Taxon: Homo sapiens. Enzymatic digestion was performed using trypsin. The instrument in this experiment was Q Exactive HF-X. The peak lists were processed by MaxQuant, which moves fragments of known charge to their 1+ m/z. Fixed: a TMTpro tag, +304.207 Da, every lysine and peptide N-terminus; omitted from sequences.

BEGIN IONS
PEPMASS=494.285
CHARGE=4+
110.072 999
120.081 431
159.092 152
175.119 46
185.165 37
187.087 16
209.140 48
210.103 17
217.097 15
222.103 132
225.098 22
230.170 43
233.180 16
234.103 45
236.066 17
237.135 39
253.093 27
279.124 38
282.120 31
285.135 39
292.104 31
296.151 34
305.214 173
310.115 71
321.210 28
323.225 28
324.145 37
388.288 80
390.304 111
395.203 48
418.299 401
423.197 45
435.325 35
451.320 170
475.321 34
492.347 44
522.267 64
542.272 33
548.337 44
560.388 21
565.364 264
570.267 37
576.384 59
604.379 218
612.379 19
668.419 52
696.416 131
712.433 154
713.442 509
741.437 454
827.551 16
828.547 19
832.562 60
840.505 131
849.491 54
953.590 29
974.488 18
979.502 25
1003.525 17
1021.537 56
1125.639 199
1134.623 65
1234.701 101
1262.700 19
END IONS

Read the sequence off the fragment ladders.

The precursor ion at m/z 494.285 carries charge 4+, so its neutral mass is 1973.111 Da.

y fragments, read from the C-terminus, starting with one water and one proton (19.018):
y1 451.320: +432.302 = K(+304.21)
y2 565.364: +114.044 = N
y3 712.433: +147.069 = F
y4 849.491: +137.058 = H
y6 1021.537: +172.046 = tentatively D + G, order unknown
y7 1134.623: +113.086 = L/I
From the final y ion to the whole peptide (MH+): 839.50 = an unread stretch

b ions in order from the N-terminus, measured from a proton (1.007):
b1 418.299: +417.292 = L/I with the terminal +304.21
b2 604.379: +186.080 = W
b3 741.437: +137.058 = H
b4 840.505: +99.068 = V
b5 953.590: +113.085 = L/I
b7 1125.639: +172.049 = tentatively D + G, order unknown
b8 1262.700: +137.061 = H
From the end of the b ladder to the whole peptide (MH+, less water): 693.41 = an unread stretch

Putting the steps together: LWHVL[172.049]HFNK. This is not a full sequence. L = Leu or Ile.

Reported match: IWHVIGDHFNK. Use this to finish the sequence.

GD weighs 172.048, for the gap of 172.049.
Calculated mass 1973.113 Da; observed 1973.111 Da.

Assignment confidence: secure
Peak labels: 451.32 -> y1; 565.36 -> y2; 712.43 -> y3; 849.49 -> y4; 1021.54 -> y6; 1134.62 -> y7; 418.30 -> b1; 604.38 -> b2; 741.44 -> b3; 840.51 -> b4; 953.59 -> b5; 1125.64 -> b7; 1262.70 -> b8; 548.34 -> y2-NH3; 1003.53 -> y6-H2O; 390.30 -> a1; 576.38 -> a2; 713.44 -> a3; 1234.70 -> a8; 209.14 -> internal HV-CO; 225.10 -> internal DH-CO; 237.14 -> internal HV; 253.09 -> internal DH; 285.14 -> internal HF; 296.15 -> internal WH-CO; 310.12 -> internal GDH; 324.15 -> internal WH; 423.20 -> internal IGDH; 110.07 -> immonium H; 120.08 -> immonium F; 159.09 -> immonium W; 305.21 -> intact tag